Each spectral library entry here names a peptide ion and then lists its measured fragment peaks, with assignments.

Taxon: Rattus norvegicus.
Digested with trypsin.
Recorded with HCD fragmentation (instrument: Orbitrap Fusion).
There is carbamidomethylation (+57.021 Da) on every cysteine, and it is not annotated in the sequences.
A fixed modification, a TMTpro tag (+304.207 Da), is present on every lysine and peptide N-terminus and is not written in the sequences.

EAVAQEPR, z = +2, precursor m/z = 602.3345
140.082;6 157.108;2(y1-H2O) 158.092;9(y1-NH3) 171.113;2(int. AV) 175.119;31(y1)
195.113;2 200.103;3(int. AQ) 201.098;1 209.092;1 212.139;5
212.752;2 212.758;4 213.123;2 230.150;1 230.170;5
232.177;2 233.180;2 240.098;2(int. QE-H2O) 241.082;1 244.144;1
254.161;5(y2-H2O) 255.145;23(y2-NH3) 258.108;2(int. QE) 272.171;100(y2) 301.562;2
305.214;4(whole tag) 314.182;2 323.225;1 329.145;1(int. AQE) 366.177;3
383.203;1(y3-H2O) 401.214;2(y3) 406.262;4(a1) 434.257;15(b1) 451.320;2
477.299;2(a2) 494.235;1 499.251;2 505.294;18(b2) 512.246;1(y4-NH3)
529.273;1(y4) 576.367;4(a3) 600.310;3(y5) 604.362;19(b3) 675.399;13(b4)
692.426;3 699.379;2(y6) 770.415;15(y7) 775.462;2(a5) 803.458;8(b5)
899.456;1 904.506;1(a6) 932.501;5(b6) 974.503;2 1025.504;3
1028.515;2 1029.516;3 1030.517;3 1031.523;6 1042.529;11
1043.530;20 1046.539;10 1047.543;17 1048.547;26
Probability: 0.99

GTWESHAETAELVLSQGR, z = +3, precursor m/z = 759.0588
158.092;11(y1-NH3) 159.092;15(W immonium) 175.119;22(y1) 179.093;10 181.108;8(int. HA-CO)
197.103;27(int. SH-CO) 201.087;10(int. AE) 209.103;20(int. HA) 216.098;9(int. SQ) 225.098;26(int. SH)
230.170;16 232.140;9(y2) 233.180;8 296.135;12(int. SHA) 302.134;9(int. AET)
305.214;22(whole tag) 314.171;8(int. AEL) 320.135;12 343.172;7(y3-NH3) 360.199;9(y3)
362.235;18(b1) 388.288;7 390.303;14 418.298;19 430.204;10(y4-NH3)
435.288;7(a2) 447.231;32(y4) 451.320;30 463.283;43(b2) 478.749;19
487.754;41 492.746;31(b6-H2O^2+) 501.752;39(b6^2+) 532.341;23 537.270;25(b7^2+)
543.288;9(y5-NH3) 560.315;36(y5) 580.362;8 601.792;24(b8^2+) 621.369;15(a3)
631.353;7(b3-H2O) 643.308;18(b9-H2O^2+) 649.365;36(b3) 652.315;7(b9^2+) 659.383;36(y6)
667.410;15 678.829;8(b10-H2O^2+) 695.404;18 750.410;16(a4) 752.355;15(b11^2+)
772.467;47(y7) 778.405;82(b4) 824.483;34 837.443;14(a5) 847.427;56(b5-H2O)
865.437;100(b5) 901.510;34(y8) 972.547;34(y9) 1073.594;47(y10) 1184.627;13(y11-H2O)
1202.637;39(y11) 1273.674;44(y12) 1363.764;7 1497.764;8(y14)
Probability: 0.99